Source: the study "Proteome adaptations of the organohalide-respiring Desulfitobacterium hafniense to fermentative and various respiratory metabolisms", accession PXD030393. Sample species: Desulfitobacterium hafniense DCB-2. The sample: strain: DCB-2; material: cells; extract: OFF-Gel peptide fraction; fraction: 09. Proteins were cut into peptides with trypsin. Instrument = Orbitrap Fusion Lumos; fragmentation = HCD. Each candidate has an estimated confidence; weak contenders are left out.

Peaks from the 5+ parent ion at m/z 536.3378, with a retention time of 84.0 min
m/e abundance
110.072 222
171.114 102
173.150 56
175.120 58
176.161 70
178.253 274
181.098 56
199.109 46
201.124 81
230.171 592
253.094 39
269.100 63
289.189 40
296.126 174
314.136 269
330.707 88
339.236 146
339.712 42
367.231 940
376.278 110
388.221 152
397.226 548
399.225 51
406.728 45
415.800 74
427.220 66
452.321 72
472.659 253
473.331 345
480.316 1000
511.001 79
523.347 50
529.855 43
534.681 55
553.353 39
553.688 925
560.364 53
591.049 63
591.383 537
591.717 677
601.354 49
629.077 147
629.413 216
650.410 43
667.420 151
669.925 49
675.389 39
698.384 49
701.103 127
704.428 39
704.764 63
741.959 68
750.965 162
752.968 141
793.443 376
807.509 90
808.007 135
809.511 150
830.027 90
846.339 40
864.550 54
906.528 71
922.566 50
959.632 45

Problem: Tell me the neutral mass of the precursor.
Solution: 2676.653 Da [(m/z − 1.00728) × 5].

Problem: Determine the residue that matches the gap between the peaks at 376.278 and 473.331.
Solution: Subtraction gives 97.053, which matches the residue mass of proline (P) (97.053).

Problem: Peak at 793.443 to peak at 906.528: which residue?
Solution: For a gap of 113.085, the match is leucine or isoleucine (L/I), with residue mass 113.084.

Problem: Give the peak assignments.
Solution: 376.278 (y1) | 473.331 (y2) | 415.800 (y3++) | 959.632 (y4) | 529.855 (y5++) | 472.659 (y6+++) | 511.001 (y7+++) | 534.681 (y8+++) | 830.027 (y9++) | 553.688 (y9+++) | 591.383 (y10+++) | 629.077 (y11+++) | 667.420 (y12+++) | 701.103 (y13+++) | 367.231 (b1) | 480.316 (b2) | 289.189 (b3++) | 339.712 (b4++) | 793.443 (b5) | 397.226 (b5++) | 906.528 (b6) | 330.707 (b4-H2O++) | 388.221 (b5-H2O++) | 339.236 (a1) | 452.321 (a2) | 171.114 (int. LG) | 181.098 (int. PT-H2O) | 199.109 (int. PT) | 296.126 (int. PTD-H2O) | 314.136 (int. PTD) | 399.225 (int. DILG) | 427.220 (int. LPTD) | 601.354 (int. GADK[TMT6plex]) | 110.072 (imm(H)) | 230.171 (cleaved tag) | 591.717 (y10+++ M+1) | 629.413 (y11+++ M+1)

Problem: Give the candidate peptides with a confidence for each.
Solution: [TMT6plex]-HLPTDILGADK[TMT6plex]VEK[TMT6plex]PK[TMT6plex] (very strong)